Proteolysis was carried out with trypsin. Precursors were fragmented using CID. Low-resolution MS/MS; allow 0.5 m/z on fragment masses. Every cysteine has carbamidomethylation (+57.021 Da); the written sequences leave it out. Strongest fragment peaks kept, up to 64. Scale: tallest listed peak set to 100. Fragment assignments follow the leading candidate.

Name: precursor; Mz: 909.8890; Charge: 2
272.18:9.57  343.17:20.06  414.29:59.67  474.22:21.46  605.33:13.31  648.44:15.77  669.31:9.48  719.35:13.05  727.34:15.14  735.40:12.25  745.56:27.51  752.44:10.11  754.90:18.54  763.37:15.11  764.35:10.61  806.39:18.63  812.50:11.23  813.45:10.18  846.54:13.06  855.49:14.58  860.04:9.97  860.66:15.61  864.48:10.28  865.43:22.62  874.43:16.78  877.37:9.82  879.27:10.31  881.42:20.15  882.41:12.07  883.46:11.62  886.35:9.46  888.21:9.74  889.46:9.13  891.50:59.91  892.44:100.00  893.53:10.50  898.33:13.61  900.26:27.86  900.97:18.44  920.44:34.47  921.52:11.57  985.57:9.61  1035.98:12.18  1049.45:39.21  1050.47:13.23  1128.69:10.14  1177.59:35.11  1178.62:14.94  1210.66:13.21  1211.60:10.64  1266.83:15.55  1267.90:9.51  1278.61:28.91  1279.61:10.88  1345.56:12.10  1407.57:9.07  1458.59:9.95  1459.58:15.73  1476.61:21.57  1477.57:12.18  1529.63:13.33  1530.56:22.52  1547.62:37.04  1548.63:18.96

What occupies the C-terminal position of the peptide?
Arginine, symbol R.

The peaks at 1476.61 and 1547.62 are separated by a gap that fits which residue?
The spacing of 71.01 matches alanine (A), whose residue mass is 71.04.

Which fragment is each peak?
272.18 -> y_2 +PR | 343.17 -> y_3 +A | 474.22 -> y_4 +M | 605.33 -> y_5 +M | 719.35 -> y_6 +N | 806.39 -> y_7 +S | 920.44 -> y_8 +N | 1049.45 -> y_9 +E | 1177.59 -> y_10 +Q | 1278.61 -> y_11 +T | 1407.57 -> y_12 +E | 754.90 -> y_13^2 +T | 1345.56 -> b_11 | 1476.61 -> b_12 +M | 1547.62 -> b_13 +A | 752.44 -> b_6-H2O | 881.42 -> b_7-H2O | 1458.59 -> b_12-H2O | 1459.58 -> b_12-NH3 | 1529.63 -> b_13-H2O | 1530.56 -> b_13-NH3 | 900.97 -> parent-H2O^2 | 921.52 -> y_8 M+1 | 1050.47 -> y_9 M+1 | 1178.62 -> y_10 M+1 | 1279.61 -> y_11 M+1 | 1477.57 -> b_12 M+1 | 1548.63 -> b_13 M+1

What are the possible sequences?
1) YFTETQENSNMMAPR (very strong, 99%)

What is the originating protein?
Serine/threonine-protein phosphatase (CHLRE_06g308350v5, A8IMP0), residues 286 to 300.

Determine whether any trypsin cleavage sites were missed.
No missed sites.